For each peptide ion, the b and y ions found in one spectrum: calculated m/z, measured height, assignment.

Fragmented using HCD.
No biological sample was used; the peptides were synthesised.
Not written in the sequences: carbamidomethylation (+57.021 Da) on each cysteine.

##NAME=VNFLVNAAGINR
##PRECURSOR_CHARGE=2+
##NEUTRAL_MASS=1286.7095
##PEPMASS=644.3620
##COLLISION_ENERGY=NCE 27
Ion m/z,I,Annotation
175.119,4,y1
214.119,58,b2
289.162,8,y2
361.187,62,b3
402.246,3,y3
407.730,2,y8++
459.267,24,y4
474.271,28,b4
530.305,34,y5
537.806,6,y10++
573.340,7,b5
594.828,2,y11++
601.342,24,y6
687.382,2,b6
715.385,100,y7
758.420,4,b7
814.453,93,y8
829.457,1,b8
886.478,1,b9
927.537,40,y9
1074.605,30,y10
1188.648,2,y11
END

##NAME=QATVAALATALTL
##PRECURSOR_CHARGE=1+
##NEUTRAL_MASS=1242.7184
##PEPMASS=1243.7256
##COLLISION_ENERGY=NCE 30
Ion m/z,I,Annotation
200.103,41,b2
301.151,30,b3
400.219,36,b4
471.256,60,b5
542.293,98,b6
655.377,100,b7
726.414,83,b8
827.462,40,b9
898.499,21,b10
1011.583,25,b11
END

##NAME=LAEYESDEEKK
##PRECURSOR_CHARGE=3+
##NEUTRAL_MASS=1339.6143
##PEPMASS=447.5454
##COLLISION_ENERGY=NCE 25
Ion m/z,I,Annotation
138.108,1,y2++
147.113,5,y1
185.128,27,b2
267.150,1,y4++
275.208,7,y2
314.171,5,b3
324.664,1,y5++
368.180,6,y6++
404.250,2,y3
432.701,6,y7++
477.234,4,b4
514.233,35,y8++
533.293,6,y4
578.754,58,y9++
614.272,100,y10++
648.320,5,y5
735.352,15,y6
864.395,13,y7
1027.458,9,y8
END

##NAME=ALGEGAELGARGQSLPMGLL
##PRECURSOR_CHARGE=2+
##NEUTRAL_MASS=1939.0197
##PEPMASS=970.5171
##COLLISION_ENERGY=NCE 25
Ion m/z,I,Annotation
132.102,1,y1
185.128,4,b2
242.150,3,b3
245.186,3,y2
302.207,2,y3
428.214,2,b5
433.248,1,y4
499.251,3,b6
530.301,100,y5
605.812,2,b13++
628.294,6,b7
643.385,6,y6
649.328,6,b14++
705.870,6,b15++
730.417,1,y7
741.378,5,b8
754.397,4,b16++
785.424,1,y16++
798.399,1,b9
819.917,2,b17++
848.428,11,b18++
869.436,3,b10
878.457,1,y18++
904.970,6,b19++
915.497,2,y9
1025.537,6,b11
1071.598,4,y10
1082.559,2,b12
1142.635,3,y11
1199.656,17,y12
1210.617,8,b13
1297.650,7,b14
1312.741,8,y13
1410.734,77,b15
1441.783,6,y14
1512.820,1,y15
1569.842,3,y16
1638.827,1,b17
1695.848,1,b18
1755.906,1,y18
END

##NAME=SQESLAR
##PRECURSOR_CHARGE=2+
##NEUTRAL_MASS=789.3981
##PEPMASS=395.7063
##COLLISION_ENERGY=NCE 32
Ion m/z,I,Annotation
175.119,35,y1
216.098,26,b2
223.640,1,y4++
246.156,15,y2
345.140,1,b3
359.240,9,y3
446.272,53,y4
575.315,100,y5
703.373,1,y6
END

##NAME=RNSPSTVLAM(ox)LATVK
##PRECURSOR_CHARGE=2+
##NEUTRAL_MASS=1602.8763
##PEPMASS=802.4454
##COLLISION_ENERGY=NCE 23
Ion m/z,I,Annotation
147.113,78,y1
246.181,49,y2
347.229,42,y3
537.274,49,b10++
593.816,48,b11++
629.335,100,b12++
679.858,37,b13++
729.393,48,b14++
742.384,41,b7
926.505,39,b9
1073.541,57,b10
1257.662,63,b12
1358.710,38,b13
END

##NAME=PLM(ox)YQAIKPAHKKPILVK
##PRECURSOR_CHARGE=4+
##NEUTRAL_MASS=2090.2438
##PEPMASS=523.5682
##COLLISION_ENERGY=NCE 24
Ion m/z,I,Annotation
147.113,46,y1
211.144,32,b2
246.181,9,y2
285.205,6,y5++
349.252,7,y6++
358.180,14,b3
413.300,27,y7++
422.894,6,b11+++
465.592,35,b12+++
508.290,100,b13+++
565.874,39,y10++
569.402,59,y5
578.698,21,y15+++
616.031,19,b16+++
627.710,89,y16+++
629.922,33,y11++
633.837,14,b11++
649.053,89,b17+++
665.404,65,y17+++
686.464,14,y12++
697.497,17,y6
720.339,16,b6
721.982,17,y13++
833.423,7,b7
END

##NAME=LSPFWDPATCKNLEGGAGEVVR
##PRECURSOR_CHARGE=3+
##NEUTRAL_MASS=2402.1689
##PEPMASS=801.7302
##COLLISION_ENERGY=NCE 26
Ion m/z,I,Annotation
175.119,3,y1
201.123,7,b2
280.164,2,y5++
298.176,1,b3
373.256,2,y3
437.225,1,y9++
445.245,3,b4
559.320,6,y5
614.836,2,y12++
630.357,2,y6
631.324,4,b5
687.378,4,y7
694.851,3,y13++
744.400,27,y8
746.351,3,b6
780.894,2,y15++
829.420,100,y16++
873.442,21,y9
886.933,36,y17++
887.417,25,b16++
914.441,2,b8
979.973,41,y18++
986.527,6,y10
1053.507,14,y19++
1100.569,6,y11
1102.034,26,y20++
1145.550,3,y21++
1228.664,1,y12
1388.695,1,y13
1657.833,1,y16
END